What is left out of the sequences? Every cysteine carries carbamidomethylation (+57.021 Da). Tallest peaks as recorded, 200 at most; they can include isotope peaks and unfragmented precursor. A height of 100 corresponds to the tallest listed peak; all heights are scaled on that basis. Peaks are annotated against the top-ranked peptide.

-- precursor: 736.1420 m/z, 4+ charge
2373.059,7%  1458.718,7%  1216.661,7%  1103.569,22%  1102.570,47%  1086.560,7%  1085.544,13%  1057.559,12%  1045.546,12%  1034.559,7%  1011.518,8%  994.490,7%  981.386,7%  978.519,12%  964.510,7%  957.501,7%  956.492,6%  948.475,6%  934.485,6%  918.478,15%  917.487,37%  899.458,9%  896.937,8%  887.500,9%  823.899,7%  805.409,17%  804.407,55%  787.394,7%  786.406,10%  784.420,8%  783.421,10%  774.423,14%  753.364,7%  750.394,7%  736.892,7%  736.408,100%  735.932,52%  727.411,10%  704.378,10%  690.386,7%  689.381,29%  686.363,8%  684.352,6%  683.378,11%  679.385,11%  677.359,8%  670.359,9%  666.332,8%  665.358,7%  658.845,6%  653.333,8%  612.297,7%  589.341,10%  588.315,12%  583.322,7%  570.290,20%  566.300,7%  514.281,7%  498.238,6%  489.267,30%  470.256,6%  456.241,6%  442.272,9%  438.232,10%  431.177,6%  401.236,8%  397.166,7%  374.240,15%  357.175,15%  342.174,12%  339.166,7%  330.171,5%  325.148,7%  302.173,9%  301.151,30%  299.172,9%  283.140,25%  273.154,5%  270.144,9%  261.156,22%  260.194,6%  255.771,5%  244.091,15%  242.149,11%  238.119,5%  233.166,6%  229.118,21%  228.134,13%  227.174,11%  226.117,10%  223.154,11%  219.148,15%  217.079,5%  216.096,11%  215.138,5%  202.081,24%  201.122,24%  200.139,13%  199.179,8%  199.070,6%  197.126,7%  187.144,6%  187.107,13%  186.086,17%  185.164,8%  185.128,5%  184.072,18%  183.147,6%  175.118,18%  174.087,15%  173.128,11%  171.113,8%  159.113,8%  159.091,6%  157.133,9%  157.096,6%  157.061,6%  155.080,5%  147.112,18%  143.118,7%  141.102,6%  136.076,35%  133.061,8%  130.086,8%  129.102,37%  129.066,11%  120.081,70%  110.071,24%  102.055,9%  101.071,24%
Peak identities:
147.112	y1
261.156	y2
374.240	y3
489.267	y4
689.381	y6
804.407	y7
917.487	y8
1045.546	y9
1102.570	y10
1458.718	y13
786.406	y14²⁺
202.081	b2
301.151	b3
129.102	y1-H2O
130.086	y1-NH3
787.394	y7-NH3
514.281	y9-H2O²⁺
1085.544	y10-NH3
948.475	y17-NH3²⁺
184.072	b2-H2O
283.140	b3-H2O
570.290	b6-H2O
683.378	b7-H2O
684.352	b7-NH3
899.458	b9-NH3
174.087	a2
273.154	a3
299.172	QLG internal
342.174	LNN internal
357.175	LDQ internal
401.236	SSLL internal
431.177	DTVD internal
456.241	NLLD internal
470.256	LLDQ internal
101.071	Q immonium
690.386	y6+i
805.409	y7+i
1103.569	y10+i
Peptide call: NSVSSLLSQLNNLLDQLGQLDTVDLNK
Reliability: confident
Runners-up: none close
Chemical formula: C125H213N35O46
Theoretical neutral mass: 2940.5404 Da
Share of listed intensity explained: 38%
Cleavages seen: 13 of 26
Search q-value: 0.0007
Species: Mus musculus

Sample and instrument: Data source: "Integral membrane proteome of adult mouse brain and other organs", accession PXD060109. This one is from Mus musculus. enzyme=trypsin.